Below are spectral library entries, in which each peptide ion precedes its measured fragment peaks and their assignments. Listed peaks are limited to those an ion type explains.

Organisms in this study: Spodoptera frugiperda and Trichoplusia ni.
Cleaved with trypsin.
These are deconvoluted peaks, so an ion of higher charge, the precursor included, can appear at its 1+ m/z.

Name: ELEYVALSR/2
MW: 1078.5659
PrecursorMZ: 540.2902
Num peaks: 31
136.076 30 Imm-Y
173.129 15 LS-CO internal
175.119 9 y1
201.124 5 LS internal
215.139 55 a2
225.124 20 b2-H2O
235.144 6 YV-CO internal
243.134 17 b2
245.124 4 y2-NH3
262.151 14 y2
263.137 3 YV internal
265.118 5 EY-CO internal
293.113 7 EY internal
334.178 2 YVA internal
354.166 21 b3-H2O
358.210 3 y3-NH3
372.177 12 b3
374.171 4 EYV-H2O internal
375.235 20 y3
392.180 2 EYV internal
428.262 2 y4-H2O
429.248 2 y4-NH3
446.273 100 y4
517.229 11 b4-H2O
528.315 2 y5-NH3
545.341 76 y5
616.298 3 b5-H2O
708.404 92 y6
819.434 11 y7-H2O
837.448 92 y7
950.532 3 y8
Assignment confidence: 0.99